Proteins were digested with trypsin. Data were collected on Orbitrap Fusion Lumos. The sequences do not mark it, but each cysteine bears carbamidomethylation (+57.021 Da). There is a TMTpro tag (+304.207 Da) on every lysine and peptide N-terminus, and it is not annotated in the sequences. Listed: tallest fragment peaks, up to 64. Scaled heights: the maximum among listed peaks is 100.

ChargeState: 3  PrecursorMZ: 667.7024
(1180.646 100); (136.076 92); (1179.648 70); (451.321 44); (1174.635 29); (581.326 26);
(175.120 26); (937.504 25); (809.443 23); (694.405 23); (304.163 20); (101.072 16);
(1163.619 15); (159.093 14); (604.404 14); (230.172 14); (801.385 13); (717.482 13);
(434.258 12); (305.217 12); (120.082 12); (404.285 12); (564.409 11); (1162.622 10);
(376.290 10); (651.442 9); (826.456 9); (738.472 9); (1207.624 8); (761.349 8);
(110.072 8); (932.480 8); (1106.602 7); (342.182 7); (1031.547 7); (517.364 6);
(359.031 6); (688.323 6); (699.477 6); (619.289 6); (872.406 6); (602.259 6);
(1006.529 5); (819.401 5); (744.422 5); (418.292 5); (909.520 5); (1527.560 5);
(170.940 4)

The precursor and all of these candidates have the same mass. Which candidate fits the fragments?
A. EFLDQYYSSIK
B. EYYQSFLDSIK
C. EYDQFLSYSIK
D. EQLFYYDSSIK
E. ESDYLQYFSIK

Answer: A (EFLDQYYSSIK). Matched b and y ions stand at 9 for A, 4 for B, 4 for C, 5 for D and 4 for E.

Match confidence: 0.99
Peak assignments:
imm. Q: 101.072
imm. F: 120.082
imm. Y: 136.076
intact tag: 305.217
b1: 434.258
y1: 451.321
y2: 564.409
b2: 581.326
y3: 651.442
b3: 694.405
y4: 738.472
b4: 809.443
b5: 937.504
y7-H2O: 1174.635
Likely interfering peptide: VLSIWEER (2+, m/z 668.39): y1 175.120, y2 304.163, b3 604.404, y4 619.289, b4 717.482, y6 819.401